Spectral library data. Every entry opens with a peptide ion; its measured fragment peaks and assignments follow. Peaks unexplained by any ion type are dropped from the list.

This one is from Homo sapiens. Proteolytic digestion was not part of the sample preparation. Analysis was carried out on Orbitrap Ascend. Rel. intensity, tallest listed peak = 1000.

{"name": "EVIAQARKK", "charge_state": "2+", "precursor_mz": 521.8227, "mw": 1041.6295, "msms": [[129.102,11,"y1-H2O"],[147.113,11,"y1"],[201.124,99,"a2"],[211.108,20,"b2-H2O"],[229.119,46,"b2"],[324.193,16,"b3-H2O"],[457.302,17,"y8++"],[502.347,40,"y4"],[630.405,74,"y5"],[684.416,15,"y6-NH3"],[701.443,225,"y6"],[814.527,292,"y7"],[878.522,11,"b8-H2O"],[896.533,72,"b8"],[1042.638,1000,"prec"]]}
P(correct): 99%

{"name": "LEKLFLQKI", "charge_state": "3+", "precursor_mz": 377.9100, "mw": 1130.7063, "msms": [[120.081,753,"imm. F"],[215.139,434,"a2"],[243.136,199,"b2"],[243.170,168,"y2-NH3"],[260.197,990,"y2"],[353.219,768,"b3-H2O"],[370.245,515,"y3-H2O"],[371.229,1000,"b3"],[388.255,489,"y3"],[389.218,150,"int FLQ"],[466.302,295,"b4-H2O"],[484.314,207,"b4"],[500.812,371,"b8++"],[501.339,450,"y4"],[518.299,240,"int EKLF"],[613.376,139,"b5-H2O"],[631.382,412,"b5"],[648.408,866,"y5"],[761.490,781,"y6"],[889.586,259,"y7"],[1018.635,176,"y8"]]}
P(correct): 99%